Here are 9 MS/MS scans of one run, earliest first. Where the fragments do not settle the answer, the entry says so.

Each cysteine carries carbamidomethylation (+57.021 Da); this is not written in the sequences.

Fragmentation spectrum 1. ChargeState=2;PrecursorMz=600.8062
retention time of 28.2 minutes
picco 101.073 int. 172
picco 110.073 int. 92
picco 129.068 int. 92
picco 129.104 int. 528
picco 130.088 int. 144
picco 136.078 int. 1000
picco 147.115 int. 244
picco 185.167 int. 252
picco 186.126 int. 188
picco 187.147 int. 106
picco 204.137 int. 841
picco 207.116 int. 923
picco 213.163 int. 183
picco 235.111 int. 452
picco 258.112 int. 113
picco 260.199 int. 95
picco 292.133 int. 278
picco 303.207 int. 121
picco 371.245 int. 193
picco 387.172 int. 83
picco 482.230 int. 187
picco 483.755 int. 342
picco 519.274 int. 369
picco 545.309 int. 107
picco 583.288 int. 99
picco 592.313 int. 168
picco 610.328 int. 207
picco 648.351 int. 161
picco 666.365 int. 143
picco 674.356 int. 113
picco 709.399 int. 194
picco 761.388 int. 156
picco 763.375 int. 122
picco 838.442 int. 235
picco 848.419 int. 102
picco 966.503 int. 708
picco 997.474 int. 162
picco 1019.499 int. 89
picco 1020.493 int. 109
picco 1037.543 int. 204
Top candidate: YAGAEVKYDGK (near certain)
Elemental formula: C54H81N13O18
Calculated mass: 1199.5823 Da
Assigned peaks: 136.08 Y immonium | 207.12 a2 | 204.14 y2 | 966.50 y9 | 129.10 y1-H2O | 235.11 b2 | 519.27 y10(2+) | 483.76 y9(2+) | 292.13 b3 | 147.12 y1 | 838.44 y7 | 610.33 y5 | 1037.54 y10 | 709.40 y6 | 186.13 y2-H2O | 482.23 y4 | 101.07 internal-AG-CO | 592.31 y5-H2O | 997.47 b9 | 130.09 y1-NH3 | 258.11 internal-GAE | 129.07 internal-AG
Probably co-isolated: KDHLATIGNSSENQVGK (3+), giving 303.21 y3 | 545.31 y5 | 666.37 b6 | 674.36 y6 | 761.39 y7 | 848.42 y8

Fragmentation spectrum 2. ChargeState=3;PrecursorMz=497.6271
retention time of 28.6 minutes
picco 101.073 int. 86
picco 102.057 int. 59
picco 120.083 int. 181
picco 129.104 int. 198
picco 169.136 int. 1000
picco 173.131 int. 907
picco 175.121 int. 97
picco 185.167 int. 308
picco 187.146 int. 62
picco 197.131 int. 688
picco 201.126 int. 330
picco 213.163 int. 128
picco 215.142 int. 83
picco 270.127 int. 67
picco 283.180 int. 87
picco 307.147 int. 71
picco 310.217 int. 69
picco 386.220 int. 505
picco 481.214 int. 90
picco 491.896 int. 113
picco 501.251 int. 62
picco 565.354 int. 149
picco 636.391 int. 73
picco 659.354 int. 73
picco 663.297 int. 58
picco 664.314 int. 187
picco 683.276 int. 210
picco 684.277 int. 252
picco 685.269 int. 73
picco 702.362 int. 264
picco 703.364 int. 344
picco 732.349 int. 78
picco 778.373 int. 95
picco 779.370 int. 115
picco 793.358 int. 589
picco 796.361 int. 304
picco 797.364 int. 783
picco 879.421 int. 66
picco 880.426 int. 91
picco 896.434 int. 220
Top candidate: RSGETKPVAPPVPR (very likely)
Elemental formula: C65H111N21O19
Calculated mass: 1489.8365 Da
Assigned peaks: 565.35 y5 | 175.12 y1 | 283.18 y5(2+) | 659.35 b6 | 636.39 y6 | 102.06 E immonium
Probably co-isolated: TVEYDPNR (2+), giving 201.13 b2 | 386.22 y3 | 501.25 y4 | 664.31 y5 | 793.36 y6

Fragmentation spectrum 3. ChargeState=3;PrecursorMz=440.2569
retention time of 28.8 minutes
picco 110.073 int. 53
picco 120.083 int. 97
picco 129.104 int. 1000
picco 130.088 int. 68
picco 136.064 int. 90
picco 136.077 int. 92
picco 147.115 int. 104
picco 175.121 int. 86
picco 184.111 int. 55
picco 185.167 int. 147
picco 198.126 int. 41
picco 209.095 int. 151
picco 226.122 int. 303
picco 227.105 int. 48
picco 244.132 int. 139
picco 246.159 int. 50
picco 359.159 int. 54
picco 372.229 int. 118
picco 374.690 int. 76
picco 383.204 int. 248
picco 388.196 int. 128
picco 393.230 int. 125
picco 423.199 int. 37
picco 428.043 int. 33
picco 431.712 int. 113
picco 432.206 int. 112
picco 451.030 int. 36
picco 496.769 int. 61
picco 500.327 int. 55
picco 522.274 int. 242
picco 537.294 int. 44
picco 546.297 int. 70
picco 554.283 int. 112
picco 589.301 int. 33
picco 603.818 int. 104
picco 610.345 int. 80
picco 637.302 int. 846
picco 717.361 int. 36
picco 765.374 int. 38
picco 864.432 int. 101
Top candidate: VKEDSFIKPQK (very likely)
Elemental formula: C60H99N15O18
Calculated mass: 1317.7293 Da
Assigned peaks: 129.10 y1-H2O | 372.23 y3 | 147.12 y1 | 120.08 F immonium | 610.35 y10(2+) | 546.30 y9(2+) | 130.09 y1-NH3 | 500.33 y4 | 537.29 y9-H2O(2+)

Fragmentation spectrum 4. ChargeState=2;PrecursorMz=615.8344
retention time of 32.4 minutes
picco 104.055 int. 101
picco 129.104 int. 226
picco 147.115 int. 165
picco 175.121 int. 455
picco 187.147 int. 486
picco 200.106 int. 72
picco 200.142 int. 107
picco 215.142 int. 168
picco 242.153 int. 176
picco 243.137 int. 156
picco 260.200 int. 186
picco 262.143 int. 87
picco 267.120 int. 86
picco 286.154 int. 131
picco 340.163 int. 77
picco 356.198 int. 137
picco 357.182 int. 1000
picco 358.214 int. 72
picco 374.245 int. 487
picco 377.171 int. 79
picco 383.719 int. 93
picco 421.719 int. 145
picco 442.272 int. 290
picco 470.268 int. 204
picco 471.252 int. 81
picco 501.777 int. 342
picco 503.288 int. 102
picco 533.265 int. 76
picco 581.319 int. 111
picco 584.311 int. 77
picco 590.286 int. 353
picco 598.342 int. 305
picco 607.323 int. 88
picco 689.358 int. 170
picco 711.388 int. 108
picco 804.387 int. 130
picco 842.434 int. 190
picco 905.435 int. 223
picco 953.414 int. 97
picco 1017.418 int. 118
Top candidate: LDRDELVNTR (toss-up)
Assigned peaks: 175.12 y1 | 501.78 y8(2+) | 607.32 precursor-NH3(2+)

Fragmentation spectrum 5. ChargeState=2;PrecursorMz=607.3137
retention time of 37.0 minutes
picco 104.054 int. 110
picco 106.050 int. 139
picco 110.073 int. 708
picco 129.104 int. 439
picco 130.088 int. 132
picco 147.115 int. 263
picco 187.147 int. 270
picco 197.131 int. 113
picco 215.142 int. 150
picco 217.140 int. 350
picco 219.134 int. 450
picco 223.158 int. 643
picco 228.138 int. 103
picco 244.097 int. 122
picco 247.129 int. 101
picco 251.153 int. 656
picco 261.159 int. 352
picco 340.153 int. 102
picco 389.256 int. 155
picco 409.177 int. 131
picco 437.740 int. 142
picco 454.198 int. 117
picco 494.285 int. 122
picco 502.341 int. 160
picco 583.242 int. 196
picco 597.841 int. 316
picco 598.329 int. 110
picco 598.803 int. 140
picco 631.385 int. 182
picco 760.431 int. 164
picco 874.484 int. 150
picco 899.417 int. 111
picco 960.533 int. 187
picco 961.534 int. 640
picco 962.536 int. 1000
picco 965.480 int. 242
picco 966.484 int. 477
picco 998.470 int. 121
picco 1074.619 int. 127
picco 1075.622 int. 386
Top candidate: (pyro)-QDLNEELKNK (near certain)
Elemental formula: C51H84N14O20
Calculated mass: 1212.5986 Da
Assigned peaks: 129.10 y1-H2O | 261.16 y2 | 147.12 y1 | 583.24 b5 | 631.39 y5 | 760.43 y6 | 502.34 y4 | 389.26 y3 | 874.48 y7 | 437.74 y7(2+) | 598.80 precursor-NH3(2+) | 130.09 y1-NH3 | 494.29 y8(2+) | 454.20 b4 | 340.15 b3

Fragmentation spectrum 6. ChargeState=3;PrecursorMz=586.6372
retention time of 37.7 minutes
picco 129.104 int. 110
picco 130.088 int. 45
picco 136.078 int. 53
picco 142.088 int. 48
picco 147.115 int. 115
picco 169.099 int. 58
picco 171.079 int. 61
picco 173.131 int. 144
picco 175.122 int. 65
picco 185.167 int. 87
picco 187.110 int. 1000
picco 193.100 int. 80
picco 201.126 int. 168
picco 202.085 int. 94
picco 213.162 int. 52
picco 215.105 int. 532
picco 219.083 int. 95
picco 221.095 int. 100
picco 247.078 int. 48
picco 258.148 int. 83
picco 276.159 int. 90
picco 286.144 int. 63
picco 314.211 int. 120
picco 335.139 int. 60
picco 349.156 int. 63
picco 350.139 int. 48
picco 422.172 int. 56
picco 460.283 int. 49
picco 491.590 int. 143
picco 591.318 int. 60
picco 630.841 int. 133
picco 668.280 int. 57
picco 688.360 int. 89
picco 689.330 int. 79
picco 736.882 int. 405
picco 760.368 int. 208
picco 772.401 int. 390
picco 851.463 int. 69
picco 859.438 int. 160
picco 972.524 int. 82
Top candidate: DVAPDSGHKYVEALEK (very likely)
Elemental formula: C77H120N20O27
Calculated mass: 1756.8632 Da
Assigned peaks: 187.11 a2 | 215.11 b2 | 736.88 y13(2+) | 772.40 y14(2+) | 491.59 y13(3+) | 630.84 y11(2+) | 147.12 y1 | 129.10 y1-H2O | 276.16 y2 | 688.36 y12(2+) | 258.15 a3 | 851.46 y7 | 286.14 b3 | 169.10 internal-AP | 136.08 Y immonium | 460.28 y4 | 130.09 y1-NH3
Probably co-isolated: SIIVAQEAADR (2+), giving 175.12 y1 | 201.13 b2 | 314.21 b3 | 689.33 y6 | 760.37 y7 | 859.44 y8 | 972.52 y9

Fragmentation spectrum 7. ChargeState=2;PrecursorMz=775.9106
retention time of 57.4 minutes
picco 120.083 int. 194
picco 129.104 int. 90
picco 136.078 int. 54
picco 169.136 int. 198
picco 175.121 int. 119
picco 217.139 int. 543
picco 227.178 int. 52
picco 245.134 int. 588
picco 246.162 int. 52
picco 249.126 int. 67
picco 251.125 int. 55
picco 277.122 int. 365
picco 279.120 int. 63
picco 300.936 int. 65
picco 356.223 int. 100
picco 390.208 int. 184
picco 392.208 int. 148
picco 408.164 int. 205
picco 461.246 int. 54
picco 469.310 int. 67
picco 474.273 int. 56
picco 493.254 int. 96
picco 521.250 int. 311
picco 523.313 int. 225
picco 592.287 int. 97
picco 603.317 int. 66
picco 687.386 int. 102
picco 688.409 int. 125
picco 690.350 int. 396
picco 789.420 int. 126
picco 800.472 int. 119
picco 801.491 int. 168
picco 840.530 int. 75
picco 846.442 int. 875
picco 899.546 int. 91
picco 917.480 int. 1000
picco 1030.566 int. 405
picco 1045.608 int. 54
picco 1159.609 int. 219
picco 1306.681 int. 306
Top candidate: IMFEIAGVSEEVAR (near certain)
Elemental formula: C68H111N17O22S
Calculated mass: 1549.7810 Da
Assigned peaks: 917.48 y9 | 846.44 y8 | 245.13 b2 | 217.14 a2 | 1030.57 y10 | 690.35 y6 | 277.12 internal-FE | 521.25 b4 | 1306.68 y12 | 1159.61 y11 | 408.16 internal-MFE | 120.08 F immonium | 390.21 internal-FEI | 392.21 b3 | 789.42 y7 | 175.12 y1 | 493.25 a4 | 249.13 internal-FE-CO | 603.32 y5 | 279.12 internal-MF | 474.27 y4 | 251.13 internal-MF-CO | 461.25 internal-FEIA | 246.16 y2

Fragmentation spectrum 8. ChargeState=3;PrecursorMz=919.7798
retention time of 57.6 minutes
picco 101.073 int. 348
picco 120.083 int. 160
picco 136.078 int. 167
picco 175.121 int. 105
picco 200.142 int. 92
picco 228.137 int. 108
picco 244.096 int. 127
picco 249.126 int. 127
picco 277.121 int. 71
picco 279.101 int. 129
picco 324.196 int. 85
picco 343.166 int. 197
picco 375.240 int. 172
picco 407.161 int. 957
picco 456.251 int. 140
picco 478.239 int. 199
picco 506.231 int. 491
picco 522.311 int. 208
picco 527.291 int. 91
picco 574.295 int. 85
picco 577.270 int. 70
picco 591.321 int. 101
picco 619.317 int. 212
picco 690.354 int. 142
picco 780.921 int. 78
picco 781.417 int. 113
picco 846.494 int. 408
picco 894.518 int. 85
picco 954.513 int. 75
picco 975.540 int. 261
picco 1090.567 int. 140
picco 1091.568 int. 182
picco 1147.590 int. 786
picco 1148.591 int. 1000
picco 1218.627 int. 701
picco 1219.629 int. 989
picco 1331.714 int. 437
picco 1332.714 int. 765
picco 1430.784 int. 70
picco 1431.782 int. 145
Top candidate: EFFGSSQLSQFM(ox)DQTNPLGELTHK (toss-up)
Assigned peaks: 1219.63 y11-H2O | 1091.57 y10-H2O | 120.08 F immonium | 249.13 a2 | 894.52 y8 | 277.12 b2

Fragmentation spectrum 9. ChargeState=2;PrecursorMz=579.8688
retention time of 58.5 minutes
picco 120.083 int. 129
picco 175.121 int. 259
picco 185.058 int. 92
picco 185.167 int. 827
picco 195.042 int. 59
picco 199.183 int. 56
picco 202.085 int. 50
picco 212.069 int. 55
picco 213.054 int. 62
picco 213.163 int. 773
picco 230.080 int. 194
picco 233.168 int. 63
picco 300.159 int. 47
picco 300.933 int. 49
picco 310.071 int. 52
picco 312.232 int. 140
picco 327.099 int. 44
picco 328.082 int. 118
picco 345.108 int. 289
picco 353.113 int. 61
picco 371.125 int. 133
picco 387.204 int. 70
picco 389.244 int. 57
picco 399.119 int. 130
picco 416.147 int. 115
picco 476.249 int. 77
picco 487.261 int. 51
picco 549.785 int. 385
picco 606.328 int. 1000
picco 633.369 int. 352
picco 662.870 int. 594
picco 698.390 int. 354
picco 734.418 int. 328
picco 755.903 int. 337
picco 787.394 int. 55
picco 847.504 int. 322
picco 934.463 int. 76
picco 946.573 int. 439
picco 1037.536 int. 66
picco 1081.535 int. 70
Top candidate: VLVITPFLEK (near certain)
Elemental formula: C57H95N11O14
Calculated mass: 1157.7060 Da
Assigned peaks: 185.17 a2 | 213.16 b2 | 946.57 y8 | 633.37 y5 | 734.42 y6 | 847.50 y7 | 312.23 b3 | 120.08 F immonium | 389.24 y3 | 487.26 internal-PFLE

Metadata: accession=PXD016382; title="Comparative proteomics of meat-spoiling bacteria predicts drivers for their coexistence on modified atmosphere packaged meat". Sample conditions: material: bacterial cells; medium: meat simulation medium; time: exponential growth phase. Proteins were subjected to digestion with trypsin. Instrument = Q Exactive HF-X; fragmentation = HCD.